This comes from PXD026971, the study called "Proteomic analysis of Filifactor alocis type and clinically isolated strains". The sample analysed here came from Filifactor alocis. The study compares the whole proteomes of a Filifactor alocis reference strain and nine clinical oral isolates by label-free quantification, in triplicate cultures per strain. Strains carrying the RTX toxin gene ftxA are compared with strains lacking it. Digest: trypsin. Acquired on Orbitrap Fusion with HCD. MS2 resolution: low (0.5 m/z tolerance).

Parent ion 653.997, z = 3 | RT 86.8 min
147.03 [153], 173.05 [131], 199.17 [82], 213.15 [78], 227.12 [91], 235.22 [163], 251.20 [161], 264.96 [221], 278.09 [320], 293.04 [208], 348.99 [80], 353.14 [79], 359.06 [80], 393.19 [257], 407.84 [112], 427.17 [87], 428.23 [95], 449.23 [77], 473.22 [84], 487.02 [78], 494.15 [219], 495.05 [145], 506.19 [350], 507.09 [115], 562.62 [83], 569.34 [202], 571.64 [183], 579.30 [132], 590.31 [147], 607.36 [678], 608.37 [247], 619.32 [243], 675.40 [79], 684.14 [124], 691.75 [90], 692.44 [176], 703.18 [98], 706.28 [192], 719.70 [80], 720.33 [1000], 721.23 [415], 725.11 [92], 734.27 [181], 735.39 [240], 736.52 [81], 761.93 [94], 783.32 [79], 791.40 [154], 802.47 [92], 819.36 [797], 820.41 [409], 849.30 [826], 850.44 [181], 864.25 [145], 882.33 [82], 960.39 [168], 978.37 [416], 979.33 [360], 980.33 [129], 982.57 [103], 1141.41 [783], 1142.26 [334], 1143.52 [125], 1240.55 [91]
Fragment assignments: y1 at 147.03; y2 at 278.09; y3 at 393.19; y4 at 506.19; y5 at 619.32; y6 at 734.27; y7 at 849.30; y8 at 978.37; y9 at 1141.41; y9^2 at 571.64; y10 at 1240.55; b2 at 251.20; b4 at 494.15; b5 at 607.36; b6 at 720.33; b7 at 819.36; b8 at 982.57; y8-H2O at 960.39; b5-NH3 at 590.31; b7-NH3 at 802.47; a5 at 579.30; a7 at 791.40; y4 M+1 at 507.09; b5 M+1 at 608.37; b6 M+1 at 721.23; b7 M+1 at 820.41; y7 M+1 at 850.44; y9 M+1 at 1142.26
Possible peptides:
* LHNELLVYEDDILDMK (prob. 0.99)
Elemental formula: C87H138N20O29S | Calculated monoisotopic mass: 1958.9659 Da | Bond coverage: 13 of 15 | Species: Filifactor alocis | Precursor neutral mass: 1958.969 Da | Stretches of unproven order: L1-H2, N3-E4